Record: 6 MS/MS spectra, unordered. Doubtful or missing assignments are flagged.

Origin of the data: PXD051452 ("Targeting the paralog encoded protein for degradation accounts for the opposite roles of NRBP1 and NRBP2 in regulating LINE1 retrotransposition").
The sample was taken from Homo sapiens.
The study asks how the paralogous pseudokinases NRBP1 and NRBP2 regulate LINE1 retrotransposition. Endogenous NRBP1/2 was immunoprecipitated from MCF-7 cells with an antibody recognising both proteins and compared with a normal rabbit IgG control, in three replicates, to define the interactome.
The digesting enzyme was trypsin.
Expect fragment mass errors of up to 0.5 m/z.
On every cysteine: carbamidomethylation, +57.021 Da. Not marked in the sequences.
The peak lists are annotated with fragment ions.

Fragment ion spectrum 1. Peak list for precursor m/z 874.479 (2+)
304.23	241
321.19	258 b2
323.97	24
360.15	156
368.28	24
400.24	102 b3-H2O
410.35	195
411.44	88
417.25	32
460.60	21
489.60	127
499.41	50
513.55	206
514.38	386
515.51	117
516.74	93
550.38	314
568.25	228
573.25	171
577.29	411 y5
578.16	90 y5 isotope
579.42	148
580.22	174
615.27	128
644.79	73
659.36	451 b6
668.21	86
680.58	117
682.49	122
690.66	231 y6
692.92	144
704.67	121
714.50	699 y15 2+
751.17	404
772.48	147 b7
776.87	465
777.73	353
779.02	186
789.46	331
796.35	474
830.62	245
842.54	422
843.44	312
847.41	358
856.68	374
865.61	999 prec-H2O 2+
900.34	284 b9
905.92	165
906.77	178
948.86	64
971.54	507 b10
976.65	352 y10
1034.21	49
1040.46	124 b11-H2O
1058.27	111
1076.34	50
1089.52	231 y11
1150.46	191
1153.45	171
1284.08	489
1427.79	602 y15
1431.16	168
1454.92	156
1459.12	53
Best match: [Acetyl]-FMPAGLIAGASLLM[Oxidation]VAK - 0.90
PTMs: acetylation on the N-terminus and oxidation on M14 | Theoretical neutral mass: 1746.9412 Da | Protein match: Transmembrane protein 14C (TMEM14C, Q9P0S9) | Organism: Homo sapiens | Residues the ladder does not order: F1-M2, P3-L6, A8-G9, L13-K17

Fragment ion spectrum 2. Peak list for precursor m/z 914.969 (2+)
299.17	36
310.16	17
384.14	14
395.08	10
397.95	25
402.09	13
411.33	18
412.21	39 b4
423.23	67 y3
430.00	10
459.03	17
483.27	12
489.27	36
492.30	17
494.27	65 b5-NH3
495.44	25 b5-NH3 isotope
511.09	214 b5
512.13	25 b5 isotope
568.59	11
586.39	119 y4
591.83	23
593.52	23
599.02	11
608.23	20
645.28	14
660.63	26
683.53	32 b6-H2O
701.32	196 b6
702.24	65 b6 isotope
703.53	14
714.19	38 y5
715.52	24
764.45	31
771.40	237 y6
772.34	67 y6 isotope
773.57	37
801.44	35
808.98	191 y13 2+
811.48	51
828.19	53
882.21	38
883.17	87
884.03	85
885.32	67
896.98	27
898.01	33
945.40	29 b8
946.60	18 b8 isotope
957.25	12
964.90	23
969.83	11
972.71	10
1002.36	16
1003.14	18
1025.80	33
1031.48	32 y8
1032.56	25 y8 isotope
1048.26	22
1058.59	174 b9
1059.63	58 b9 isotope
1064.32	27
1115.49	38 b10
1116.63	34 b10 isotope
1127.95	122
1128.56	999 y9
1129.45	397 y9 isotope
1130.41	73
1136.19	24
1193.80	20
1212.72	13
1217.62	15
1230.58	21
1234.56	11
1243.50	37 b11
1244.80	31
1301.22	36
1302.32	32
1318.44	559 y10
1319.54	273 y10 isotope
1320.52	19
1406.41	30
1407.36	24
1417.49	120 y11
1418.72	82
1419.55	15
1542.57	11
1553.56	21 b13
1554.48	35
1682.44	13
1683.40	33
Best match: IVAQVW[Trp->Kynurenin]PFLGQYM[Oxidation]EK - 0.90
PTMs: oxidation to kynurenine on W6 and oxidation on M13 | Theoretical neutral mass: 1827.9229 Da | Protein match: Extended synaptotagmin-1 (ESYT1, Q9BSJ8) | Organism: Homo sapiens | Residues the ladder does not order: I1-V2, A3-Q4, E14-K15

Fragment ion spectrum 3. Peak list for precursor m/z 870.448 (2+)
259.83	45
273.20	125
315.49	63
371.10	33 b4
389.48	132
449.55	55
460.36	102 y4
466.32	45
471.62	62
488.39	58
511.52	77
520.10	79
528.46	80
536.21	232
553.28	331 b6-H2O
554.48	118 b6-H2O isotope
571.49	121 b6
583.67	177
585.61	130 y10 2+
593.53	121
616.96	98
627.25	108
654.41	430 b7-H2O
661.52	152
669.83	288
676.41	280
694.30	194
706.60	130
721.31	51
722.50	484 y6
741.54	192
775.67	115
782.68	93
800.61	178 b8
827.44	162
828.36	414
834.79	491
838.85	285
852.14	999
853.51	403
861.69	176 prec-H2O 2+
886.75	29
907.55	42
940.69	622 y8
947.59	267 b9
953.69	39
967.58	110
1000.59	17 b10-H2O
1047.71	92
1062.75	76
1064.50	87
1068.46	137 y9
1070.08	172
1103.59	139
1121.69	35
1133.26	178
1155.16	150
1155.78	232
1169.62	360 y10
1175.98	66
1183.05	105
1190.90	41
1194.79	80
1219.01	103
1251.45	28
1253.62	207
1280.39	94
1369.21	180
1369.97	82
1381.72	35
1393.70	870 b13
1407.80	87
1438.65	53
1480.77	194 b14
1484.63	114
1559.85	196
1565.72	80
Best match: [Delta:H(2)C(2)]-SGSLSLTQFADM[Oxidation]ISLK - 0.90
PTMs: an acetaldehyde adduct on the N-terminus and oxidation on M12 | Theoretical neutral mass: 1738.8811 Da | Protein match: Desmoplakin (DSP, P15924) | Organism: Homo sapiens | Residues the ladder does not order: S1-L4, S5-L6, D11-M12, L15-K16

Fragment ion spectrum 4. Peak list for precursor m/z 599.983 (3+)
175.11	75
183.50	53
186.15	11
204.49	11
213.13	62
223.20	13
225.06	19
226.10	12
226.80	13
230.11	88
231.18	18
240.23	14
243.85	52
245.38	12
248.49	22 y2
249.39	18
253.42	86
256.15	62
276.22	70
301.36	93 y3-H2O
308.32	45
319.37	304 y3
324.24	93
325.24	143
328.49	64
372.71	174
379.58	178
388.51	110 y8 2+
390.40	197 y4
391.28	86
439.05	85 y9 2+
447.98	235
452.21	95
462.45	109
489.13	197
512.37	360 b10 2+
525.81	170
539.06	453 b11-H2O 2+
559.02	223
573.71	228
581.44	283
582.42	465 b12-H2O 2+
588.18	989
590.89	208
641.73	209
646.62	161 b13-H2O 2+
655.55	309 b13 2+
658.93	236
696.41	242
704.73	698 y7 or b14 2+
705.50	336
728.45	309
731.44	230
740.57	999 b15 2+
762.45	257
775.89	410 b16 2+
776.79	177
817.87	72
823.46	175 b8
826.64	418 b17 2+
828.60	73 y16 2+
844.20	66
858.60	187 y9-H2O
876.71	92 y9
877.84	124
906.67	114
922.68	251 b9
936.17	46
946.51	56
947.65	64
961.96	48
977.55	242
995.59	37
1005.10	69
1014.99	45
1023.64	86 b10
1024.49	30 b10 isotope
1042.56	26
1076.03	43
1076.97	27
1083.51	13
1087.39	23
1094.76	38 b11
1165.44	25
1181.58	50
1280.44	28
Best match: AALAHSE[Methyl]EVTASQVAATK - 0.45 or AALAHSEE[Methyl]VTASQVAATK - 0.40
These differ only in where the modification sits.
Protein match: Plectin (PLEC, Q15149) | Organism: Homo sapiens

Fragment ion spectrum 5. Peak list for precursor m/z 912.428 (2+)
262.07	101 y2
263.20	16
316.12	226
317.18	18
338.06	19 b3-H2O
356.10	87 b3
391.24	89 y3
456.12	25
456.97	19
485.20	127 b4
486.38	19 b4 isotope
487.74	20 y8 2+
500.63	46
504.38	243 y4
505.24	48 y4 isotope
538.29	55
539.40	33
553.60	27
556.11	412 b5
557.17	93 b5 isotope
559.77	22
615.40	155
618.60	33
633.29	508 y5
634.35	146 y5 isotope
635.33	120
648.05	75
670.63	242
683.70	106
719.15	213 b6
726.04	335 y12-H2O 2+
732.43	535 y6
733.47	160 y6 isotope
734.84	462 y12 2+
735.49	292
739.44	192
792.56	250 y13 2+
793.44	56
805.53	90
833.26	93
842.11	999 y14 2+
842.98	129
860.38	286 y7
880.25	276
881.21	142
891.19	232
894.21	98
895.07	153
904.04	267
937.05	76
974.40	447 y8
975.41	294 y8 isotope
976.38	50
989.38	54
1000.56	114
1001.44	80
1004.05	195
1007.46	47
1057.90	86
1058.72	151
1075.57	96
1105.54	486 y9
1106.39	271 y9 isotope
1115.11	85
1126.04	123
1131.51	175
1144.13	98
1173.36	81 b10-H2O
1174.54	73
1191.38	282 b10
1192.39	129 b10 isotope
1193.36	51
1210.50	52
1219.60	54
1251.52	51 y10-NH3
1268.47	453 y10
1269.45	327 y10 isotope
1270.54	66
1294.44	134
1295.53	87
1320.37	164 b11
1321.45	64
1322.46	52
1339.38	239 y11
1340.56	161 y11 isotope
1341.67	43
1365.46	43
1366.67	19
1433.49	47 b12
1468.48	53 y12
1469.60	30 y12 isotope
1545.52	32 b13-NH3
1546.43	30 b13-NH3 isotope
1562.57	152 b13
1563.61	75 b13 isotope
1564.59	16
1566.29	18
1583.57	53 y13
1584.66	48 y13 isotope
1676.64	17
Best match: [Delta:H(2)C(2)]-DVDEAYMNKVELESR - 0.90
PTMs: an acetaldehyde adduct on the N-terminus | Theoretical neutral mass: 1822.8407 Da | Protein match: Keratin, type II cytoskeletal 8 (KRT8, P05787) | Organism: Homo sapiens | Residues the ladder does not order: S14-R15

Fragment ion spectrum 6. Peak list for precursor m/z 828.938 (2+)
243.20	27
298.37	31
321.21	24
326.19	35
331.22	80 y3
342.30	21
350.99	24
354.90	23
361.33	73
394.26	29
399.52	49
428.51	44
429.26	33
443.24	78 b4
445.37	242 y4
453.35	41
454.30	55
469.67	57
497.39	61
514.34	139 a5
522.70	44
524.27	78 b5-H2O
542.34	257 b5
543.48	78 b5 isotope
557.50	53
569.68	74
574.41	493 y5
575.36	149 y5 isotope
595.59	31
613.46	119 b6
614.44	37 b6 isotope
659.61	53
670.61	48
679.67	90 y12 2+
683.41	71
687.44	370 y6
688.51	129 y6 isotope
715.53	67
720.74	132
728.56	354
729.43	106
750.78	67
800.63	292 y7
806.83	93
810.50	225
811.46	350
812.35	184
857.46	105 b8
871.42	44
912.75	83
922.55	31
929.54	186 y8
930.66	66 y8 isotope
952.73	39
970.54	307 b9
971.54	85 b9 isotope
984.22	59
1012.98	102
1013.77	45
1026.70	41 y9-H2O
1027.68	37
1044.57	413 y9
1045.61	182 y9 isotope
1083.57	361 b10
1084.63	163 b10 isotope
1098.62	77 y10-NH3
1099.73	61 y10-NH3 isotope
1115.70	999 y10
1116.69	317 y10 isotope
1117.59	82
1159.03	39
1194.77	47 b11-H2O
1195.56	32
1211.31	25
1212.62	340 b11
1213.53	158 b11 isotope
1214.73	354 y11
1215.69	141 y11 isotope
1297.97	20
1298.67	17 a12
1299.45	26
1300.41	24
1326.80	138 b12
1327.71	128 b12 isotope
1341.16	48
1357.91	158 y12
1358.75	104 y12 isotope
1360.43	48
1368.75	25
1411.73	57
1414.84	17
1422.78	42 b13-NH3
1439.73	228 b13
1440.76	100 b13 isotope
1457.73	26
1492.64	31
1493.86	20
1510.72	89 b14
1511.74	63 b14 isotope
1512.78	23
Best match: AEVE[Methyl]VADELLENLAK - 0.85 or AE[Methyl]VEVADELLENLAK - 0.05
These differ only in where the modification sits.
PTMs: methylation on E4 | Theoretical neutral mass: 1655.8618 Da | Protein match: Golgi to ER traffic protein 4 homolog (GET4, Q7L5D6) | Organism: Homo sapiens | Residues the ladder does not order: A1-V3